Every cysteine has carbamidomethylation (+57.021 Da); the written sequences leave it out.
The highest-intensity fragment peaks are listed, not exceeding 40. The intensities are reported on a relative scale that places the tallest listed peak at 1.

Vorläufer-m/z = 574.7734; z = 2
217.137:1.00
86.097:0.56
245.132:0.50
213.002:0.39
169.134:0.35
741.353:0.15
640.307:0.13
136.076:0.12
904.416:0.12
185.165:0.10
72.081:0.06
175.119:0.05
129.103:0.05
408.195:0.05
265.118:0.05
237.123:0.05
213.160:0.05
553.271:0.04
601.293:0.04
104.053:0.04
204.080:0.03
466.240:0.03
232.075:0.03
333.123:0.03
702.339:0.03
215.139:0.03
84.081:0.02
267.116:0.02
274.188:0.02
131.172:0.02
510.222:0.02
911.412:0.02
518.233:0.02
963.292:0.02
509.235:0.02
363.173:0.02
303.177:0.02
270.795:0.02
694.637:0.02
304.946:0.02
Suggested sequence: IMYTSSYQR
Est. probability: 0.99
Competing matches: none in contention
PTMs: none; Monoisotopic mass: 1147.5332 Da; Explained intensity: 67%; Cleavages seen: 8 of 8; From protein: Glyoxylate reductase (CNAG_01777, J9VZB1); Residues: 187-195; Order taken from the database: none
Annotated peaks:
217.137:1.00 a2
86.097:0.56 imm(L/I)
245.132:0.50 b2
213.002:0.39 ?
169.134:0.35 ?
741.353:0.15 y6
640.307:0.13 y5
136.076:0.12 imm(Y)
904.416:0.12 y7
185.165:0.10 ?
72.081:0.06 ?
175.119:0.05 y1
129.103:0.05 ?
408.195:0.05 b3
265.118:0.05 internal-YT
237.123:0.05 internal-YT-CO
213.160:0.05 ?
553.271:0.04 y4
601.293:0.04 ?
104.053:0.04 imm(M)
204.080:0.03 ?
466.240:0.03 y3
232.075:0.03 ?
333.123:0.03 ?
702.339:0.03 ?
215.139:0.03 ?
84.081:0.02 ?
267.116:0.02 ?
274.188:0.02 ?
131.172:0.02 ?
510.222:0.02 ?
911.412:0.02 ?
518.233:0.02 y8^2+
963.292:0.02 ?
509.235:0.02 ?
363.173:0.02 ?
303.177:0.02 y2
270.795:0.02 ?
694.637:0.02 ?
304.946:0.02 ?

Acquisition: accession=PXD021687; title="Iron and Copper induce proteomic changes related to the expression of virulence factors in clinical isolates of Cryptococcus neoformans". The analysed material came from Cryptococcus neoformans VNI. The sample: strain: clinical isolate 2807 (VNI); material: cytoplasmic protein extract of yeast cells; medium: minimal medium. Protease used: trypsin. Measurements were performed with Q Exactive HF as the instrument.